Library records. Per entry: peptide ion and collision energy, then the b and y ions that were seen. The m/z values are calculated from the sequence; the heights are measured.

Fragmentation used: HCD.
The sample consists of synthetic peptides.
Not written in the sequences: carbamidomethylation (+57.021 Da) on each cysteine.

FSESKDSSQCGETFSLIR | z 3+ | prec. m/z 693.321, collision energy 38
m/z:1499.679 | int:6 | ann:y13
m/z:1384.653 | int:5 | ann:y12
m/z:1297.620 | int:5 | ann:y11
m/z:1210.589 | int:6 | ann:y10
m/z:1082.530 | int:34 | ann:y9
m/z:922.499 | int:63 | ann:y8
m/z:865.478 | int:19 | ann:y7
m/z:781.336 | int:5 | ann:b7
m/z:736.435 | int:66 | ann:y6
m/z:635.388 | int:46 | ann:y5
m/z:488.319 | int:54 | ann:y4
m/z:451.182 | int:9 | ann:b4
m/z:401.287 | int:14 | ann:y3
m/z:288.203 | int:19 | ann:y2
m/z:235.108 | int:29 | ann:b2
m/z:175.119 | int:100 | ann:y1

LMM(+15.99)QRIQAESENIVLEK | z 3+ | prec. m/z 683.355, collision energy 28
m/z:1259.648 | int:3 | ann:y11
m/z:1131.589 | int:14 | ann:y10
m/z:1060.552 | int:10 | ann:y9
m/z:967.987 | int:32 | ann:y16^2
m/z:931.509 | int:23 | ann:y8
m/z:917.470 | int:6 | ann:b7
m/z:902.467 | int:100 | ann:y15^2
m/z:844.477 | int:2 | ann:y7
m/z:828.949 | int:25 | ann:y14^2
m/z:789.411 | int:3 | ann:b6
m/z:764.920 | int:8 | ann:y13^2
m/z:724.337 | int:9 | ann:b12^2
m/z:715.435 | int:10 | ann:y6
m/z:676.327 | int:8 | ann:b5
m/z:602.794 | int:2 | ann:b10^2
m/z:566.298 | int:2 | ann:y10^2
m/z:559.278 | int:9 | ann:b9^2
m/z:494.757 | int:6 | ann:b8^2
m/z:488.308 | int:13 | ann:y4
m/z:459.238 | int:15 | ann:b7^2
m/z:395.209 | int:2 | ann:b6^2
m/z:392.167 | int:2 | ann:b3
m/z:389.239 | int:16 | ann:y3
m/z:338.667 | int:7 | ann:b5^2
m/z:276.155 | int:8 | ann:y2
m/z:245.132 | int:18 | ann:b2
m/z:147.113 | int:16 | ann:y1

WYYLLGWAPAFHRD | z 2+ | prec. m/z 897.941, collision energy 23
m/z:1505.736 | int:3 | ann:b12
m/z:1445.732 | int:12 | ann:y12
m/z:1368.678 | int:2 | ann:b11
m/z:1282.669 | int:20 | ann:y11
m/z:1169.585 | int:40 | ann:y10
m/z:1150.572 | int:2 | ann:b9
m/z:1056.501 | int:100 | ann:y9
m/z:1053.519 | int:13 | ann:b8
m/z:999.480 | int:28 | ann:y8
m/z:982.482 | int:8 | ann:b7
m/z:831.422 | int:4 | ann:b13^2
m/z:813.400 | int:50 | ann:y7
m/z:804.902 | int:6 | ann:y13^2
m/z:796.403 | int:8 | ann:b6
m/z:742.363 | int:63 | ann:y6
m/z:739.381 | int:16 | ann:b5
m/z:723.370 | int:26 | ann:y12^2
m/z:641.838 | int:5 | ann:y11^2
m/z:626.297 | int:23 | ann:b4
m/z:585.296 | int:2 | ann:y10^2
m/z:574.273 | int:4 | ann:y4
m/z:513.213 | int:40 | ann:b3
m/z:427.205 | int:10 | ann:y3
m/z:350.150 | int:27 | ann:b2
m/z:290.146 | int:6 | ann:y2

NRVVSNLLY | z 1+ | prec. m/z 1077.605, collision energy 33
m/z:963.562 | int:14 | ann:y8
m/z:896.531 | int:100 | ann:b8
m/z:783.447 | int:43 | ann:b7
m/z:670.363 | int:44 | ann:b6
m/z:556.320 | int:17 | ann:b5
m/z:469.288 | int:27 | ann:b4
m/z:370.220 | int:23 | ann:b3
m/z:271.151 | int:58 | ann:b2

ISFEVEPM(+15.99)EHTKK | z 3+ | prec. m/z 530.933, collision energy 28
m/z:1114.556 | int:5 | ann:y9
m/z:1015.488 | int:7 | ann:y8
m/z:886.445 | int:32 | ann:y7
m/z:739.353 | int:100 | ann:y12^2
m/z:695.837 | int:81 | ann:y11^2
m/z:622.303 | int:29 | ann:y10^2
m/z:557.782 | int:38 | ann:y9^2
m/z:513.314 | int:2 | ann:y4
m/z:508.247 | int:10 | ann:y8^2
m/z:477.234 | int:4 | ann:b4
m/z:443.726 | int:24 | ann:y7^2
m/z:395.200 | int:1 | ann:y6^2
m/z:376.255 | int:3 | ann:y3
m/z:275.208 | int:3 | ann:y2
m/z:201.123 | int:43 | ann:b2
m/z:147.113 | int:14 | ann:y1

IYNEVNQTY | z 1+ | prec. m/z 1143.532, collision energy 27
m/z:962.458 | int:21 | ann:b8
m/z:867.384 | int:5 | ann:y7
m/z:861.410 | int:46 | ann:b7
m/z:753.341 | int:3 | ann:y6
m/z:733.352 | int:33 | ann:b6
m/z:624.299 | int:8 | ann:y5
m/z:619.309 | int:55 | ann:b5
m/z:525.230 | int:27 | ann:y4
m/z:520.240 | int:100 | ann:b4
m/z:411.187 | int:9 | ann:y3
m/z:391.198 | int:42 | ann:b3
m/z:283.129 | int:5 | ann:y2
m/z:277.155 | int:17 | ann:b2
m/z:182.081 | int:5 | ann:y1

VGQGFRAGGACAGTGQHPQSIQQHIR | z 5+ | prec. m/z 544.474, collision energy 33
m/z:1243.665 | int:4 | ann:y10
m/z:1106.607 | int:50 | ann:y9
m/z:1009.554 | int:4 | ann:y8
m/z:909.445 | int:9 | ann:y16^2
m/z:901.464 | int:12 | ann:b10
m/z:881.495 | int:13 | ann:y7
m/z:830.427 | int:26 | ann:b9
m/z:829.430 | int:60 | ann:y15^2
m/z:812.068 | int:50 | ann:y23^3
m/z:793.911 | int:100 | ann:y14^2
m/z:793.061 | int:4 | ann:y22^3
m/z:765.400 | int:30 | ann:y13^2
m/z:744.038 | int:3 | ann:y21^3
m/z:738.344 | int:3 | ann:b16^2
m/z:714.876 | int:29 | ann:y12^2
m/z:681.379 | int:26 | ann:y5
m/z:622.336 | int:23 | ann:y10^2
m/z:606.632 | int:8 | ann:y16^3
m/z:553.807 | int:55 | ann:y9^2
m/z:553.320 | int:21 | ann:y4
m/z:529.610 | int:24 | ann:y14^3
m/z:510.603 | int:14 | ann:y13^3
m/z:476.920 | int:4 | ann:y12^3
m/z:441.251 | int:5 | ann:y7^2
m/z:425.262 | int:23 | ann:y3
m/z:369.540 | int:4 | ann:y9^3
m/z:341.193 | int:2 | ann:y5^2
m/z:288.203 | int:12 | ann:y2
m/z:285.156 | int:10 | ann:b3
m/z:277.164 | int:2 | ann:y4^2
m/z:213.135 | int:4 | ann:y3^2
m/z:175.119 | int:19 | ann:y1
m/z:157.097 | int:27 | ann:b2